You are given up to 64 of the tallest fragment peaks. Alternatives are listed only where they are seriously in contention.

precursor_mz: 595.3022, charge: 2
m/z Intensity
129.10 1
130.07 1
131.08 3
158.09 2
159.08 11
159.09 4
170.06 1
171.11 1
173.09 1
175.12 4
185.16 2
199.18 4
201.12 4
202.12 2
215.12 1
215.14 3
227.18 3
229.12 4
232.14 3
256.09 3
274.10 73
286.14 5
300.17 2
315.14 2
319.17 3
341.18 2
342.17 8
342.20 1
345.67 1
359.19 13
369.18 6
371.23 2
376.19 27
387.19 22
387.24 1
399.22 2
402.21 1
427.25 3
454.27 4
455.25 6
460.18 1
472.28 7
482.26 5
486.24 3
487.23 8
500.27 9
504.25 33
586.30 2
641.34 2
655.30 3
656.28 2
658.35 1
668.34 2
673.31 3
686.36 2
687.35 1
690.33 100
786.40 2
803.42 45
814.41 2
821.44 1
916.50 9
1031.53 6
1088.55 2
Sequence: TGDLLWQGSGR
Chance of being right: 99%
Mods: none | Calculated mass: 1188.5887 Da | Error: +0.9 ppm | Matched intensity: 90% | Cleavages seen: 10 of 10 | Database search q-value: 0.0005 | Organism: Burkholderia thailandensis | Measured neutral mass: 1188.590 Da
Peak assignments:
- a2, 131.08
- y1-NH3, 158.09
- b2, 159.08
- immonium W, 159.09
- y1, 175.12
- internal LL-CO, 199.18
- internal DL-CO, 201.12
- y2-NH3, 215.12
- internal LL, 227.18
- internal DL, 229.12
- y2, 232.14
- b3-H2O, 256.09
- b3, 274.10
- internal GDL, 286.14
- internal LW, 300.17
- internal WQ, 315.14
- y3, 319.17
- internal DLL, 342.20
- y6 2+, 345.67
- a4, 359.19
- b4-H2O, 369.18
- y4, 376.19
- b4, 387.19
- internal GDLL, 399.22
- y7 2+, 402.21
- a5, 472.28
- b5-H2O, 482.26
- y5-H2O, 486.24
- y5-NH3, 487.23
- b5, 500.27
- y5, 504.25
- prec-H2O 2+, 586.30
- a6, 658.35
- b6-H2O, 668.34
- y6-NH3, 673.31
- b6, 686.36
- y6, 690.33
- y7-NH3, 786.40
- y7, 803.42
- b7, 814.41
- y8, 916.50
- y9, 1031.53
- y10, 1088.55

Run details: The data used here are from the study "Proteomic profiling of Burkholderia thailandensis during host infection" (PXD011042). Organisms in this study: Homo sapiens and Burkholderia thailandensis. Sample details: extract: total lysate (input); fraction: gel band 9. Protease: trypsin. MS instrument: Q Exactive.